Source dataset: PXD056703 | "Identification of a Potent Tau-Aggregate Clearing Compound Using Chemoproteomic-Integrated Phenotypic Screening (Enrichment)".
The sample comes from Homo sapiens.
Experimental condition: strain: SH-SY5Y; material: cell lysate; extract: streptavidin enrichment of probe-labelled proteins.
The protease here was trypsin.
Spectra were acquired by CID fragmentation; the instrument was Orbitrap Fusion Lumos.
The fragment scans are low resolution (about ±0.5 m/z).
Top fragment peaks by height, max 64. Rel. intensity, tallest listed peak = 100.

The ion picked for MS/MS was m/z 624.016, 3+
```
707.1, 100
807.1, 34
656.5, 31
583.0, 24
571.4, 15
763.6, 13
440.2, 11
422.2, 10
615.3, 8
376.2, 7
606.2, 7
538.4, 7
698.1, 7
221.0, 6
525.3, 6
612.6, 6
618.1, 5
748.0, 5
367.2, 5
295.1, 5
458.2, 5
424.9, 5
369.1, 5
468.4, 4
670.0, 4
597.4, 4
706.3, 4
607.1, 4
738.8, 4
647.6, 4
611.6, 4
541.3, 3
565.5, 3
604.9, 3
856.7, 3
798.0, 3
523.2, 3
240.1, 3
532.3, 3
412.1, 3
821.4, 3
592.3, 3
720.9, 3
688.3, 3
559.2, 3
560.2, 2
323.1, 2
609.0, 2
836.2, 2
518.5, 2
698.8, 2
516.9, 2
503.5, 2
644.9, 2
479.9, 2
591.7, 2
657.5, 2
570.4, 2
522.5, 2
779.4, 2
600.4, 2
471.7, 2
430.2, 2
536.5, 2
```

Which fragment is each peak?
376.2,y1+ +K(tmt)
583.0,y6++
656.5,y7++ +F
707.1,y8++ +T
763.6,y9++ +I
807.1,y10++ +S
571.4,y11+++ +V
458.2,b5+
559.2,b6+ +T
706.3,b7+ +F
821.4,b8+ +D
440.2,b5-H2O+

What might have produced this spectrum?
ASVSITFDNSDK(tmt)K(tmt) (secure)